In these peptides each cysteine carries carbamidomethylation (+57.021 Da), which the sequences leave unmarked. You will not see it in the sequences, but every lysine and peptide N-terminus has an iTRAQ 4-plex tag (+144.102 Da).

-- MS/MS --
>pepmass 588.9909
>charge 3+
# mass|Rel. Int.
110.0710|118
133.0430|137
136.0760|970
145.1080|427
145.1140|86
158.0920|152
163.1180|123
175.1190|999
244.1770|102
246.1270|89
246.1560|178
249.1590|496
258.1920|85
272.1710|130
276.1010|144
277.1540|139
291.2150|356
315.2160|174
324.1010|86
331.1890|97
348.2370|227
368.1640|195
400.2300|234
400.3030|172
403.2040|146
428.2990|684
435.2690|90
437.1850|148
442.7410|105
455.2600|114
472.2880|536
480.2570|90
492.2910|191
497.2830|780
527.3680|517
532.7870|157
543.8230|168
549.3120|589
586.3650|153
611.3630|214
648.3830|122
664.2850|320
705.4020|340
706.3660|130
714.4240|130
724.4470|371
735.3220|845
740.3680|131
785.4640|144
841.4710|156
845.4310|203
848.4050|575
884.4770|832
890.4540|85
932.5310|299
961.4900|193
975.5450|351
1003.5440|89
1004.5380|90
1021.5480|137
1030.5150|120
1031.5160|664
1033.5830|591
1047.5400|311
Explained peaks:
291.22,y1
348.24,y2
435.27,y3
492.29,y4
549.31,y5
648.38,y6
705.40,y7
246.16,b1
664.29,b5
735.32,b6
848.41,b7
961.49,b8
133.04,imm. C(cam)
145.11,cleaved tag
Potential peptides: {"TSCGNALLVGVGGSGK": 0.99}
Chemical formula: C68[13C]6H129N21[15N]2O24S; Mass error: +3.7 ppm; Share of listed intensity explained: 26%; Backbone bonds with an ion: 12 of 15; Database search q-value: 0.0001; From protein: Dynein axonemal heavy chain 8 (Dnah8, Q91XQ0); Residues: 3052-3067; Observed mass: 1763.951 Da; Stretches of unproven order: S2-N5

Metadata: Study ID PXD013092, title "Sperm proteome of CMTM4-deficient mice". The sample analysed here came from Mus musculus. Recorded for this sample: material: sperm; itraq mix: Cmtm4 knockout and wild type. Digestion was done with trypsin. Instrument of acquisition: Q Exactive.